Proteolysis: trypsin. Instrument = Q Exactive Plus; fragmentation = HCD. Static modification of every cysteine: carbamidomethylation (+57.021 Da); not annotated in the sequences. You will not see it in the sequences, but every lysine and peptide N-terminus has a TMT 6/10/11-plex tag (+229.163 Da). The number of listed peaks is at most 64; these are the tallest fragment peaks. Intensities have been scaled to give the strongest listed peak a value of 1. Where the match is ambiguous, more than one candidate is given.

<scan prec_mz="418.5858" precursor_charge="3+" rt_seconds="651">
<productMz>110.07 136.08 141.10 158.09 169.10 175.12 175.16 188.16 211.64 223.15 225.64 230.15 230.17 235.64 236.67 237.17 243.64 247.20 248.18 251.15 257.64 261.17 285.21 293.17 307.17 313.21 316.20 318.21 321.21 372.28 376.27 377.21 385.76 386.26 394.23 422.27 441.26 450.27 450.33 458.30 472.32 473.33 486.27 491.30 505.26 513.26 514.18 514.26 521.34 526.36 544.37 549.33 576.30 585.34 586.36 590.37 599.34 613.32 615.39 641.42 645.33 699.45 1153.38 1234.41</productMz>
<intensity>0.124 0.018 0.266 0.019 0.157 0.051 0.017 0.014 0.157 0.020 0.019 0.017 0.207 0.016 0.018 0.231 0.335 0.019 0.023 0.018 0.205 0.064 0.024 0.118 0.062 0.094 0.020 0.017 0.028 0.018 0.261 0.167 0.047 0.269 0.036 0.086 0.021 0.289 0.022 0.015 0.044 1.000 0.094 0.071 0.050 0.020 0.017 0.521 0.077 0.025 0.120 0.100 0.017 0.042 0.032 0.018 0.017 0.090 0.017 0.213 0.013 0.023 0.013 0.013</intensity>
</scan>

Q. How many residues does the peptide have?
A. Peptide length = 7 residues.

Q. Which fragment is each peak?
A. y1 376.27; y2 473.33; y2^2 237.17; y3 544.37; y4 641.42; y4^2 321.21; b1 377.21; b2 514.26; b2^2 257.64; b3^2 307.17; y3-H2O 526.36; b2-CH4SO 450.27; b3-CH4SO 549.33; a2 486.27; a3 585.34; int PA-CO 141.10; int PA 169.10; immonium H 110.07; tag ion 230.17

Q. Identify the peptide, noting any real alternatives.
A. M(ox)HVPAPK, high

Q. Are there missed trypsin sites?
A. Zero missed sites.

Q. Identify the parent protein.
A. Ribosome biogenesis protein BOP1 (BOP1, A0A8V0XXH1), residues 378 to 384.

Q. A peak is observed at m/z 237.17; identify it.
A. m/z 237.17 is y2^2: the last 2 residues (PK), charge 2+.